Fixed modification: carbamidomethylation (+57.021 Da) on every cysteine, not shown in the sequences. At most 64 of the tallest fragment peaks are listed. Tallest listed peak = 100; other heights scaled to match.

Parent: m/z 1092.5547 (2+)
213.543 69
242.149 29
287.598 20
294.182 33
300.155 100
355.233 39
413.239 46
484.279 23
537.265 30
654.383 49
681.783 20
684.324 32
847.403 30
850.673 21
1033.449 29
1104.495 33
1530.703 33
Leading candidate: DAIIAK(ac)LANQAADYFGDAFK - confident
Modified residues: acetylation on K6
Molecular formula: C100H150N24O31
Theoretical neutral mass: 2183.0899 Da
Matched intensity: 80%
Cleavages seen: 10 of 19
Protein match: Programmed cell death 6-interacting protein (PDCD6IP, Q8WUM4)
Location: 210-229
Taxon: Homo sapiens
Stretches of unproven order: D1-I3, L7-Q10, A12-D13, G16-A18, F19-K20
Assigned peaks: b(3) (300.155) | b(6) (654.383) | b(4) (413.239) | internal IAK(ac) (355.233) | y(2) (294.182) | y(10) (1104.495) | y(14) (1530.703) | y(6) (684.324) | y(7) (847.403) | y(5) (537.265) | y(9) (1033.449) | internal AK(ac) (242.149) | b(5) (484.279)

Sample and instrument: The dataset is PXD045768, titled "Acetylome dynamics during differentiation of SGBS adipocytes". The sample was sourced from Homo sapiens. Experimental condition: strain: SGBS; material: differentiating adipocytes (cells); treatment: adipogenic differentiation; extract: acetyl-lysine immunoaffinity enriched peptides. The digestion used trypsin. Acquisition was done on Q Exactive HF.